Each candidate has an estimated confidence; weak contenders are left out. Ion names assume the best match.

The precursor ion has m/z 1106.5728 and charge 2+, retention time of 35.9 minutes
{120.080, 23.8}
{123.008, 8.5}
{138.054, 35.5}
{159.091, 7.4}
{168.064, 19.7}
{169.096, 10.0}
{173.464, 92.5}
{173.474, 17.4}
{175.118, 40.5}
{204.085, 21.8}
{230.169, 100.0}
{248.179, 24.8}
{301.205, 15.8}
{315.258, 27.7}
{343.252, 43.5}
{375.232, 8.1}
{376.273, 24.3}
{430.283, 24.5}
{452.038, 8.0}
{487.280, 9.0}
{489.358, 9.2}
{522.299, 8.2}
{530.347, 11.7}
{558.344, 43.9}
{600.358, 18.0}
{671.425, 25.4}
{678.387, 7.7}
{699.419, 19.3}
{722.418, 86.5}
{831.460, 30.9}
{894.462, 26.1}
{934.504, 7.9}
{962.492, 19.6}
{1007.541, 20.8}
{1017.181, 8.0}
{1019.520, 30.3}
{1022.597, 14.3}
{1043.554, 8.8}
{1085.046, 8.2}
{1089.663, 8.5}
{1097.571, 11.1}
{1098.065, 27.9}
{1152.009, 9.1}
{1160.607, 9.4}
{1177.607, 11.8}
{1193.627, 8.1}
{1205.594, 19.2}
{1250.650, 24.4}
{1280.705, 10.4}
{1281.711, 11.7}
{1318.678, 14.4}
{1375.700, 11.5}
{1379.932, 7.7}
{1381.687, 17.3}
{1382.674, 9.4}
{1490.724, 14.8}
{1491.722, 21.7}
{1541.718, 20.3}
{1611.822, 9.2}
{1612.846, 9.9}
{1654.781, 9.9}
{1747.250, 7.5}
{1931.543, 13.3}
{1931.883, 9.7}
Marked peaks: 175.118 y1+ +R, 375.232 y3+ +SI, 522.299 y4+ +F, 722.418 y6+ +TV, 894.462 y8+ +GD, 1007.541 y9+ +L, 1193.627 y10+ +W, 1250.650 y11+ +G, 1381.687 y12+ +M, 1541.718 y13+ +C[Carbamidomethyl], 1654.781 y14+ +L, 343.252 b1+ +[TMT6plex]-L, 430.283 b2+ +S, 558.344 b3+ +Q, 671.425 b4+ +L, 831.460 b5+ +C[Carbamidomethyl], 962.492 b6+ +M, 1019.520 b7+ +G, 1205.594 b8+ +W, 1318.678 b9+ +L, 1375.700 b10+ +G, 1490.724 b11+ +D, 315.258 a1+, 530.347 a3+, 934.504 a6+, 1177.607 a8+, 1097.571 prec-H2O++, 1098.065 prec-NH3++, 120.080 F immonium, 159.091 W immonium, 230.169 intact tag, 1491.722 b11+ isotope
Interpretation: [TMT6plex]-LSQLC[Carbamidomethyl]MGWLGDTVFSIR, confident
Elemental formula: C96[13C]4H159N24[15N]O27S2 | Precursor mass error: -3.3 ppm | Share of listed intensity explained: 62% | Protein match: Phosphatase PP2A regulatory subunit A/Splicing factor 3B subunit 1-like HEAT repeat domain-containing protein (CTHT_0026380, G0S6I9) | Location: 430-446 | Organism: Chaetomium thermophilum | Precursor neutral mass: 2211.131 Da

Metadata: Sample source (organism): Thermochaetoides thermophila. Proteins were subjected to digestion with trypsin. Spectra were acquired by HCD fragmentation; the instrument was Q Exactive Plus.